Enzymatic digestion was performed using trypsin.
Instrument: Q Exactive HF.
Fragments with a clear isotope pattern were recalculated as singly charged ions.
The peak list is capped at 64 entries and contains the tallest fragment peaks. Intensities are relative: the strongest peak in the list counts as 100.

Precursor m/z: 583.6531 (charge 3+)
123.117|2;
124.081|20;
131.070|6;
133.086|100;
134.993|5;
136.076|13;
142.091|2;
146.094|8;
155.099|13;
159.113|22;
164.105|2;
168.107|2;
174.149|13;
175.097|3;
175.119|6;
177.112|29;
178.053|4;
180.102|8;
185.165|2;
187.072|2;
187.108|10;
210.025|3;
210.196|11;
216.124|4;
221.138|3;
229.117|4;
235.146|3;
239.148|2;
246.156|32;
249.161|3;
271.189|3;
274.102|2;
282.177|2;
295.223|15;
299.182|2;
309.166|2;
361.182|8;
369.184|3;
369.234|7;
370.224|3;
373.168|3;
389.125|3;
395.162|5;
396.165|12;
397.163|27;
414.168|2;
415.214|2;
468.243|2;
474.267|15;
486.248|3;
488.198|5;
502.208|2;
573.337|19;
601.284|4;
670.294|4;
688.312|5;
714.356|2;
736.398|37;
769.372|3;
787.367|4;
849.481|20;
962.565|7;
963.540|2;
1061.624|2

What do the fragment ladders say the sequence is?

The precursor ion (m/z 583.6531, charge 3+) has a neutral mass of 1747.937 Da.

From a start of water plus a proton (19.018), the y ions read from the C-terminal end:
y1 175.119: +156.101 = R
y2 246.156: +71.037 = A
y3 361.182: +115.026 = D
y4 474.267: +113.085 = L/I
y5 573.337: +99.070 = V
y6 736.398: +163.061 = Y
y7 849.481: +113.083 = L/I
y8 962.565: +113.084 = L/I
y9 1061.624: +99.059 = V
Spacing between the final y ion and MH+: 687.32 = a gap (residues unknown)

b ladder (N-terminus first), start = proton (1.007):
b2 187.108: +186.101 = a gap that may be S + V (this step gives no order)
b4 415.214: +228.106 = a gap that may be D + L/I, or E + V, or M + P (this step gives no order)
b5 486.248: +71.034 = A
b7 688.312: +202.064 = a gap that may be A + M, or C + V, or D + S (this step gives no order)

What the steps support is [186.101][228.106]A[202.064]VLLYVLDAR; they leave the rest open. Any L could be I.

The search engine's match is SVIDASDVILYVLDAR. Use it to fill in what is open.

SV accounts for the 186.101 gap (calc. 186.100).
ID accounts for the 228.106 gap (calc. 228.111).
SD accounts for the 202.064 gap (calc. 202.059).
Calculated mass 1747.936 Da; observed 1747.937 Da.

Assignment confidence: very strong, 99%
Fragment annotation: imm Y = 136.076, a2 = 159.113, y1 = 175.119, b2 = 187.108, y2 = 246.156, int DAS = 274.102, b3-18 = 282.177, y3 = 361.182, int ASDV = 373.168, b4 = 415.214, b5-18 = 468.243, y4 = 474.267, b5 = 486.248, y5 = 573.337, b7-18 = 670.294, b7 = 688.312, y6 = 736.398, b8-18 = 769.372, y7 = 849.481, y8 = 962.565, y9 = 1061.624